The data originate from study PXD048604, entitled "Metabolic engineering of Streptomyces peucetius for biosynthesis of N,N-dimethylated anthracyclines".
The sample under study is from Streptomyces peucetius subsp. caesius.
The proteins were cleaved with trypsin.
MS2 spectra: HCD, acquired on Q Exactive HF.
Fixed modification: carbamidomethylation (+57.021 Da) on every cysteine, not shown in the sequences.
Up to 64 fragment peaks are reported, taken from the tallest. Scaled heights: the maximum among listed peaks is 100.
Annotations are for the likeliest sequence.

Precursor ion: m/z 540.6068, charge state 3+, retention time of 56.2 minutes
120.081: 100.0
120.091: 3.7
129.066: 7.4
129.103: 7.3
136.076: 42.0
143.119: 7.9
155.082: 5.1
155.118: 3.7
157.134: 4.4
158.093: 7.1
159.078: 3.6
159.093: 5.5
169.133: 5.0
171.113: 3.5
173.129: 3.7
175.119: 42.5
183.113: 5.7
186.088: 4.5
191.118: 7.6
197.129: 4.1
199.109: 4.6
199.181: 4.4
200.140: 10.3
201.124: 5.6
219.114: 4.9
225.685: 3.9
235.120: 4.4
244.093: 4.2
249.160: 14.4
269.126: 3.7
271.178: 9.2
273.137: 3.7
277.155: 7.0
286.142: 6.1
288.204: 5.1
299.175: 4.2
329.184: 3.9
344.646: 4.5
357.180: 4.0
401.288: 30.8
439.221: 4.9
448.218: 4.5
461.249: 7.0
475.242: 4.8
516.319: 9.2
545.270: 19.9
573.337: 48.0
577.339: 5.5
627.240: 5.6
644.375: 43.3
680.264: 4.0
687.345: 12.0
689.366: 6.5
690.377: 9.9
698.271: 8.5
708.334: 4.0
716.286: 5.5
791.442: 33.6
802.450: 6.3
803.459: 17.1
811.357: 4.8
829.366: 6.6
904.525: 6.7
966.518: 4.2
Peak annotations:
m/z 175.119: y1
m/z 288.204: y2
m/z 401.288: y3
m/z 516.319: y4
m/z 573.337: y5
m/z 644.375: y6
m/z 791.442: y7
m/z 904.525: y8
m/z 129.066: b2
m/z 716.286: b9
m/z 829.366: b10
m/z 158.093: y1-NH3
m/z 271.178: y2-NH3
m/z 627.240: b8-H2O
m/z 698.271: b9-H2O
m/z 811.357: b10-H2O
m/z 159.078: internal SA
m/z 186.088: internal GAG
m/z 191.118: internal FA-CO
m/z 219.114: internal FA
m/z 244.093: internal AGD
m/z 286.142: internal GDL
m/z 357.180: internal AGDL
m/z 120.081: imm. F
What it could be:
1. AGAGGDESALFAGDLLR [high, 99%]
Mods: none | Calculated mass: 1618.7951 Da | Error: +2.1 ppm | Matched intensity: 59% | Bonds covered: 9 of 16 | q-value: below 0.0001 | Protein's organism: Streptomyces peucetius | Order not fixed by the main ion series: A1-G2, A3-A9